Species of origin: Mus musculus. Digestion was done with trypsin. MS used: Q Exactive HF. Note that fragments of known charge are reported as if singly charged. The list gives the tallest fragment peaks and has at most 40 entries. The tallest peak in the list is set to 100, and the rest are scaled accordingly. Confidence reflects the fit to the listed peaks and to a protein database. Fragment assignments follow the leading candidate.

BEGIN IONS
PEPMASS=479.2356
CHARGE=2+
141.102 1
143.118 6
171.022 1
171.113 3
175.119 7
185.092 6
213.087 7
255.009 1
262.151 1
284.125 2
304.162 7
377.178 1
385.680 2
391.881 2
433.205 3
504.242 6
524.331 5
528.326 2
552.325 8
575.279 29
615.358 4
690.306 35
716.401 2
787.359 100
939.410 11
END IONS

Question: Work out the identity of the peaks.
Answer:
175.119	y1 +R
304.162	y2 +E
433.205	y3 +E
504.242	y4 +A
575.279	y5 +A
690.306	y6 +D
787.359	y7 +P
171.113	b2 +VA
143.118	a2
185.092	internal-PD-CO
213.087	internal-PD
284.125	internal-APD

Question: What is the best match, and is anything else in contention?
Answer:
- VAPDAAEER	0.99